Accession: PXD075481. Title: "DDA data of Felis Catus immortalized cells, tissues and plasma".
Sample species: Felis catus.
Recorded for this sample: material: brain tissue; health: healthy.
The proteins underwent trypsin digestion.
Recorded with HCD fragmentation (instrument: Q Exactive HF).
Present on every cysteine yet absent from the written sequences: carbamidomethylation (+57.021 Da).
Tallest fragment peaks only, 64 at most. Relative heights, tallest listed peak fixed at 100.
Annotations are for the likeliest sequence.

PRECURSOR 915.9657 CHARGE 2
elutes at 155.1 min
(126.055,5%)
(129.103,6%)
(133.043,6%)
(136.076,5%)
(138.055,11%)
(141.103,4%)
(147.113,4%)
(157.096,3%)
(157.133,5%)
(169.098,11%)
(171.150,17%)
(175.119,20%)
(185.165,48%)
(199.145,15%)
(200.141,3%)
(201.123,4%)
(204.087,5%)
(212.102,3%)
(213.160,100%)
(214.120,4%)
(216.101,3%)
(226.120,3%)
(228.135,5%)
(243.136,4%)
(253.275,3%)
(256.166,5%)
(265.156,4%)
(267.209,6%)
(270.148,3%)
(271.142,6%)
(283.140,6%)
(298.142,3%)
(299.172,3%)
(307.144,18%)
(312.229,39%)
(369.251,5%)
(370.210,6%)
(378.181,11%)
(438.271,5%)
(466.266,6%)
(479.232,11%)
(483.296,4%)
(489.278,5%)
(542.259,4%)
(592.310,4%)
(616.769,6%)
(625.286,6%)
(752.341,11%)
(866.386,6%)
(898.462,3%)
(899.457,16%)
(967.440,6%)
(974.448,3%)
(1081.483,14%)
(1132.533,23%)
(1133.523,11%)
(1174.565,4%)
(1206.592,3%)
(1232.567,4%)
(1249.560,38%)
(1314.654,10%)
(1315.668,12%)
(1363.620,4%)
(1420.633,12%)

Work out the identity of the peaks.
129.103	y1-H2O
133.043	C(cam) immonium
141.103	int. PA-CO
147.113	y1
157.096	int. VG
169.098	int. PA
171.150	int. VV-CO
185.165	a2
199.145	int. VV
212.102	int. NP
213.160	b2
256.166	int. VVG
271.142	int. VGN
283.140	int. NPA
307.144	y2
312.229	b3
369.251	int. IVVG
370.210	int. VVGN
378.181	y3
479.232	y4
592.310	y5
616.769	y11-NH3^2+
625.286	y11^2+
752.341	y6
866.386	y7
967.440	y8
1081.483	y9
1249.560	y11
1363.620	y12
1420.633	y13

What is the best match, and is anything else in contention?
- VIVVGNPANTNCLTACK (very high, 99%)

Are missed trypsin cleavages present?
No.

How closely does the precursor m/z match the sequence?
The computed m/z is 915.9637; the error is therefore +2.2 ppm.